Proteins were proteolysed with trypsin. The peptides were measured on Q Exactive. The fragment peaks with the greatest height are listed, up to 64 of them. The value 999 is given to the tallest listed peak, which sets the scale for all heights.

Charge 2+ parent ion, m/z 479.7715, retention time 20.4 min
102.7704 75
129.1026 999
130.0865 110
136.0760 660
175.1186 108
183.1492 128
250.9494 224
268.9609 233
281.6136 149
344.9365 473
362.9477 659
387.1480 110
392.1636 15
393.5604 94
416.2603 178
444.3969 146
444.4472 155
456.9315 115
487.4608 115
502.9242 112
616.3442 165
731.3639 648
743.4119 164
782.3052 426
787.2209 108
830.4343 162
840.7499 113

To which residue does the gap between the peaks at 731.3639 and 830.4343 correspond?
The difference is 99.0704, which corresponds to valine (V), residue mass 99.0684.

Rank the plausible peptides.
KVDAEAIGR
ID confidence: 99%

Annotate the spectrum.
175.1186 y1
416.2603 y4
616.3442 y6
731.3639 y7
830.4343 y8

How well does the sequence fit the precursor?
We calculate m/z 479.7694, so the error is +4.3 ppm.

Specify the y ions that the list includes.
y1, y4, y6, y7 and y8.

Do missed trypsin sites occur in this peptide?
The number of missed sites is 1: after K1.

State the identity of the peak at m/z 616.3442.
m/z 616.3442 represents y6, namely the last 6 residues (AEAIGR), charge 1+.